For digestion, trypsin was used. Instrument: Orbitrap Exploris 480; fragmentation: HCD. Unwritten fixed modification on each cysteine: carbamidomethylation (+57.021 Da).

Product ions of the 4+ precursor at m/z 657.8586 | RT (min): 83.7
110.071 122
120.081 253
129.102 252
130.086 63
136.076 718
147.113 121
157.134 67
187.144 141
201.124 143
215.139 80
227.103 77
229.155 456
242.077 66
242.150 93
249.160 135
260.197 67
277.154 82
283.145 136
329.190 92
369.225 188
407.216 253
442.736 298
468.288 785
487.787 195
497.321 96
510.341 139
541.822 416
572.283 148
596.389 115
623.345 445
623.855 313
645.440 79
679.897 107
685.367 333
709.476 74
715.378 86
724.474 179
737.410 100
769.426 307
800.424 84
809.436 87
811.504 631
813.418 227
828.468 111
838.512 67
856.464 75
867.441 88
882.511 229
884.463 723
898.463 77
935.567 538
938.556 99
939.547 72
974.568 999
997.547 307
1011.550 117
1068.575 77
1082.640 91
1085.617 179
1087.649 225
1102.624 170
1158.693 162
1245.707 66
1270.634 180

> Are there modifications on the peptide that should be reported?
Negative.

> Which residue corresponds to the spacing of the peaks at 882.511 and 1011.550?
Here the gap is 129.039, a match for glutamate (E) with its residue mass of 129.043.

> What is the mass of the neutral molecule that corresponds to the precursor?
(m/z − 1.00728) × 4 = 2627.405 Da.

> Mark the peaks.
110.071 (H immonium) | 120.081 (F immonium) | 136.076 (Y immonium) | 227.103 (int PE) | 277.154 (b2) | 369.225 (y3) | 468.288 (y8^2+) | 497.321 (y4) | 541.822 (y9^2+) | 596.389 (y5) | 679.897 (y11^2+) | 709.476 (y6) | 737.410 (y12^2+) | 769.426 (b6) | 800.424 (y14-H2O^2+) | 809.436 (y14^2+) | 838.512 (y7) | 882.511 (b7) | 935.567 (y8) | 1011.550 (b8) | 1068.575 (b9) | 1082.640 (y9) | 1245.707 (y10) | 1270.634 (b11)

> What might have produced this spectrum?
LYLHELLEGSDIYFPEIVKPPR (confident, 99%)
Probable co-eluting peptide: KQEWIQAIYSTIHLLK (3+, m/z 657.71): 147.113 (y1) | 260.197 (y2) | 510.341 (y4) | 572.283 (b4) | 685.367 (b5) | 724.474 (y6) | 811.504 (y7) | 884.463 (b7) | 974.568 (y8) | 997.547 (b8) | 1087.649 (y9) | 1158.693 (y10)